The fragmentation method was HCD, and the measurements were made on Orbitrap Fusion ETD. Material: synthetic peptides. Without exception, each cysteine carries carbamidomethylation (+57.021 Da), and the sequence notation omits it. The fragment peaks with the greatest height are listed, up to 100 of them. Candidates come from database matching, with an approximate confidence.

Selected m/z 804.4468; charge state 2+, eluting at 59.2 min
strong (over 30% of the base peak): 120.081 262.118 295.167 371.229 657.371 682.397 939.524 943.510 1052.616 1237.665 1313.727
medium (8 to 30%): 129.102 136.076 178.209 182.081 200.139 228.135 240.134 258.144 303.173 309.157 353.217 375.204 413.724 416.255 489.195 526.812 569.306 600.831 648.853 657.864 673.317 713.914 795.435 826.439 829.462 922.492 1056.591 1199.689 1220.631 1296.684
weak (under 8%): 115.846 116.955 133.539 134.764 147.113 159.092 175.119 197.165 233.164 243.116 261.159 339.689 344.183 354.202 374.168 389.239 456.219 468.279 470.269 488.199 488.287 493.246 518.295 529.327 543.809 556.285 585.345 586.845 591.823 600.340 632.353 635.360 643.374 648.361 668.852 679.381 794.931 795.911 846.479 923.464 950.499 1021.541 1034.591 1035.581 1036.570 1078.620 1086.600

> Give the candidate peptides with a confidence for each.
KEIPPNFLLFNLY, confident

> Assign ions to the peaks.
immonium F = 120.081 | immonium Y = 136.076 | y1 = 182.081 | internal-NL-CO = 200.139 | internal-NL = 228.135 | internal-FL-CO = 233.164 | b2-H2O = 240.134 | b2 = 258.144 | internal-FL = 261.159 | internal-NF = 262.118 | y2 = 295.167 | internal-PPN = 309.157 | b3-H2O = 353.217 | b3-NH3 = 354.202 | b3 = 371.229 | internal-NFL = 375.204 | b7^2+ = 413.724 | internal-PPNF = 456.219 | b4 = 468.279 | b8^2+ = 470.269 | internal-NFLL = 488.287 | b9-NH3^2+ = 518.295 | b9^2+ = 526.812 | y4 = 556.285 | internal-PPNFL = 569.306 | internal-PNFLL = 585.345 | b10-NH3^2+ = 591.823 | b10^2+ = 600.340 | b11-H2O^2+ = 648.361 | b11-NH3^2+ = 648.853 | b11^2+ = 657.371 | b11^2+ 13C = 657.864 | b6 = 679.381 | internal-PPNFLL = 682.397 | b12^2+ = 713.914 | parent-H2O^2+ = 795.435 | b7 = 826.439 | b8-NH3 = 922.492 | b8 = 939.524 | b9-H2O = 1034.591 | b9-NH3 = 1035.581 | b9-NH3 13C = 1036.570 | b9 = 1052.616 | b10 = 1199.689 | y10-NH3 = 1220.631 | y10 = 1237.665 | b11-NH3 = 1296.684 | b11 = 1313.727

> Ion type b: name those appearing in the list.
b2, b3, b4, b6, b7, b8, b9, b10, b11 and b12.